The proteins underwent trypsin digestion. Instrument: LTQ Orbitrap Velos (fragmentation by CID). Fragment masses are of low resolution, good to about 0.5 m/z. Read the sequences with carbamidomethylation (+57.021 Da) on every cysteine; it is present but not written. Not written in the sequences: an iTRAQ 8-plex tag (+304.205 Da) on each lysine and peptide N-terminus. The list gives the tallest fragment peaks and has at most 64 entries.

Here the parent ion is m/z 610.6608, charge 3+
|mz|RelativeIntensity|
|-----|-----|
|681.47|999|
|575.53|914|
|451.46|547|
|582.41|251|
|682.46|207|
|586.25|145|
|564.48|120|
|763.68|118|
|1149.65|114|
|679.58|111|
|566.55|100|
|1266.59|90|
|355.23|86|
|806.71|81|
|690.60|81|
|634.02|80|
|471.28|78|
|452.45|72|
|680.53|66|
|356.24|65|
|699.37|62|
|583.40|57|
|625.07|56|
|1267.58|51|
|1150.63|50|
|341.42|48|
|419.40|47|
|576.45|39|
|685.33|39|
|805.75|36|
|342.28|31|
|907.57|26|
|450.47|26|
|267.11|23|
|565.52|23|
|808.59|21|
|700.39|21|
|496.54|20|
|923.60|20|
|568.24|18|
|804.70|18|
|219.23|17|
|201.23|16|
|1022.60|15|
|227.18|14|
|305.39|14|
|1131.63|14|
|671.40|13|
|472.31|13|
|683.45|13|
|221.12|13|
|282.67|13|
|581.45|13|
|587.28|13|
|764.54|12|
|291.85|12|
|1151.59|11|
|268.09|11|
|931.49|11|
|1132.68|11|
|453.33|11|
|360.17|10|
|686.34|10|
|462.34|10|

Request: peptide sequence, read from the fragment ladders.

For the precursor at m/z 610.6608 in charge state 3+, the neutral mass is 1828.961 Da.

We read the y series from the C-terminus, starting from water plus a proton (19.018):
y1 451.46: +432.44 = K(+304.21)
y2 564.48: +113.02 = L/I
y3 679.58: +115.10 = D
y4 808.59: +129.01 = E
y5 923.60: +115.01 = D
y7 1149.65: +226.05 = perhaps E + P, or L/I + L/I (order unknown)
MH+ exceeds the last y ion by 680.32, corresponding to a gap that this step does not resolve

The b-ion series, read from the N-terminus, with a start of 1.007 (one proton):
b1 419.40: +418.39 = N with the terminal +304.21
b2 582.41: +163.01 = Y
b3 681.47: +99.06 = V
b5 907.57: +226.10 = perhaps E + P, or L/I + L/I (order unknown)
b6 1022.60: +115.03 = D
b8 1266.59: +243.99 = perhaps D + E, or F + P, or L/I + M, or M(+15.99) + P (order unknown)
Final b -> MH+ less water: 545.37 = perhaps K(+304.21) + L/I (order unknown)

From these steps alone: NYV(226.10 Da)DEDLK. I and L are not distinguished.

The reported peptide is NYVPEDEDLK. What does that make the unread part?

The gap of 226.10 is PE, calculated 226.095.
Peptide mass: 1828.967 Da (calculated).

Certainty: firm, 99%
Assignments:
b1	419.40
y1	451.46
y1 13C	452.45
y2	564.48
y2 13C	565.52
y7-H2O^2	566.55
y7^2	575.53
b2	582.41
b2 13C	583.40
b8^2	634.02
y3	679.58
b3	681.47
b3 13C	682.46
b9^2	690.60
y4	808.59
b5	907.57
y5	923.60
b6	1022.60
y7	1149.65
y7 13C	1150.63
b8	1266.59
b8 13C	1267.58